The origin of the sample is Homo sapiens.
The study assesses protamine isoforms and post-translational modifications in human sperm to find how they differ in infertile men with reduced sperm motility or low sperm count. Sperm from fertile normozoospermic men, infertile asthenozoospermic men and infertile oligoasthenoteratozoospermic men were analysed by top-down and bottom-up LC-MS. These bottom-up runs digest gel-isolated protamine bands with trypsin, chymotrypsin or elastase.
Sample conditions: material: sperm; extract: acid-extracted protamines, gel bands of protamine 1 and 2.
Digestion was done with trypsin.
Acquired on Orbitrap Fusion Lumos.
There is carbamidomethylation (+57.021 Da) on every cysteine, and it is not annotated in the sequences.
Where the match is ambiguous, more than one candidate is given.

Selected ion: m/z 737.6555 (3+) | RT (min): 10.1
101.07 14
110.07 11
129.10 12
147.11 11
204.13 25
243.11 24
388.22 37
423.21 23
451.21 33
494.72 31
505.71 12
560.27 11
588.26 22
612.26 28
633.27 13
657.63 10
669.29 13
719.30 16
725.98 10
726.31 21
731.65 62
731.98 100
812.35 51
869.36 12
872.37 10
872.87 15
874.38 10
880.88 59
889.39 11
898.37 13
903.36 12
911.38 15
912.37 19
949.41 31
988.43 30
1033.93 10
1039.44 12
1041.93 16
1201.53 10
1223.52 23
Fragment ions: y1 147.11, y2 204.13, y4 388.22, y9 911.38, y10 1039.44, y12 1223.52, y12 2+ 612.26, y13 2+ 669.29, y16 2+ 812.35, y17 2+ 880.88, y18 2+ 949.41, b3 243.11, b5 451.21, b6 588.26, b9 874.38, b10 988.43, b10 2+ 494.72, b14 2+ 719.30, b18 2+ 912.37, y1-H2O 129.10, y17-NH3 2+ 872.37, b18-H2O 2+ 903.36, a5 423.21, a6 560.27, prec-H2O 3+ 731.65, prec-NH3 3+ 731.98, imm(Q) 101.07, imm(H) 110.07, y17-NH3 2+ isotope 872.87
Assignment: GGQAHHGTQNPSQDQGNSPSGK with a sodium ion in place of a proton (+21.982 Da); the site is not settled (prob. 0.90)
Observed mass: 2209.945 Da